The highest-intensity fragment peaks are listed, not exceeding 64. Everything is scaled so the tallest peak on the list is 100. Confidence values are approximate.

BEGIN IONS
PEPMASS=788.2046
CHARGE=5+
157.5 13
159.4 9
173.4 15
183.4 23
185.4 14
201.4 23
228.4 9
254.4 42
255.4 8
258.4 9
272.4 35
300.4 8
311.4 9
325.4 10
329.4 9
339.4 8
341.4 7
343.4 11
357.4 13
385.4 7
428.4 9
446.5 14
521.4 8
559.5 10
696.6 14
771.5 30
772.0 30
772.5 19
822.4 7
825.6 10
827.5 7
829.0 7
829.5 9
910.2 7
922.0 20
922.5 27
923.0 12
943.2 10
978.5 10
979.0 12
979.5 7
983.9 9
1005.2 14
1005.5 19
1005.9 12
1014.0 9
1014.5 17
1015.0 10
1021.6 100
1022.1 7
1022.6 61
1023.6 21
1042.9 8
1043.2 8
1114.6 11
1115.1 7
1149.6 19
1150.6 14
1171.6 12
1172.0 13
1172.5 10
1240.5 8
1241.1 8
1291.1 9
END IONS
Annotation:
446.5 y4
559.5 y5
696.6 y6
825.6 y7
1021.6 y9
1149.6 y10
771.5 y14(2+)
829.0 y15(2+)
978.5 y18(2+)
1014.0 y19(2+)
1114.6 y21(2+)
1172.0 y22(2+)
827.5 y23(3+)
1291.1 y24(2+)
910.2 y25(3+)
943.2 y26(3+)
1042.9 y28(3+)
201.4 b2
272.4 b3
385.4 b4
183.4 b2-18
254.4 b3-18
173.4 a2
428.4 y4-18 or a5
1005.2 y27(3+) or y19-18(2+)
159.4 imm. W
1150.6 y10 13C
Top hit: LSALAEAGVIWVM[+15.9949]THDSIALGEDGPTHQPVEHIASLR, probability 0.99
Chemical formula: C173H274N48O55S
Monoisotopic mass: 3935.9840 Da
Mass error: +0.7 ppm
Intensity explained: 49%
Bonds covered: 20 of 36
Protein: Transketolase (Tery_0450, Q119B5)
Protein's organism: Trichodesmium erythraeum

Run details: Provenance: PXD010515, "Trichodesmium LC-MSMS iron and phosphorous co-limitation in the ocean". The sample was sourced from Trichodesmium erythraeum IMS101. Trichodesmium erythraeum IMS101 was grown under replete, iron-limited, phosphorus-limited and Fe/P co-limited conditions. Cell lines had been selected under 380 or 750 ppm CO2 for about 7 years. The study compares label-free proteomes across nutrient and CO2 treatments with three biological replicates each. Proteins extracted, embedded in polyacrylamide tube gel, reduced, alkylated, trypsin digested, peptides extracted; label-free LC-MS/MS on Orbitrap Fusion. Recorded for this sample: strain: IMS101. Proteins were cut into peptides with trypsin. Acquired on Orbitrap Fusion. MS2 resolution: low (0.5 m/z tolerance).